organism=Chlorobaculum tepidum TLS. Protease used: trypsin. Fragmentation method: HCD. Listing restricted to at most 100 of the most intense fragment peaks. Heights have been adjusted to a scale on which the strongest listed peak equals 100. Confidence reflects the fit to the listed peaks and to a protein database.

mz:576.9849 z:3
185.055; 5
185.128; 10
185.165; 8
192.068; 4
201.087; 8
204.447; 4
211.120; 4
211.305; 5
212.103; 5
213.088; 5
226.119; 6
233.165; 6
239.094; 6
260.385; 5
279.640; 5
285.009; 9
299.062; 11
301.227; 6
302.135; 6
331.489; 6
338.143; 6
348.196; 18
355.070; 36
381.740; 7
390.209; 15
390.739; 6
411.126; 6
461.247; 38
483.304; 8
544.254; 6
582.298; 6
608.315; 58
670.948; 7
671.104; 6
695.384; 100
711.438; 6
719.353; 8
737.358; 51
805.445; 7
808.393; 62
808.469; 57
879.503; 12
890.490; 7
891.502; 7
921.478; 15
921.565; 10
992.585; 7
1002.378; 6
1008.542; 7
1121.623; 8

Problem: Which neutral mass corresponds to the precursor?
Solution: 1727.933 Da, where the mass equals 3 times (m/z − 1.00728).

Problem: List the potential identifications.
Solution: LVRNPDILAEFATNR [99%]

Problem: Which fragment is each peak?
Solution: 185.128: internal LA, 185.165: a_2, 201.087: internal AE, 212.103: internal NP, 213.088: internal PD, 348.196: b_6²⁺, 390.209: y_3, 461.247: y_4, 483.304: b_4, 608.315: y_5, 695.384: b_6, 719.353: y_6-H2O, 737.358: y_6, 808.393: y_7, 808.469: b_7, 921.478: y_8, 992.585: b_9, 1121.623: b_10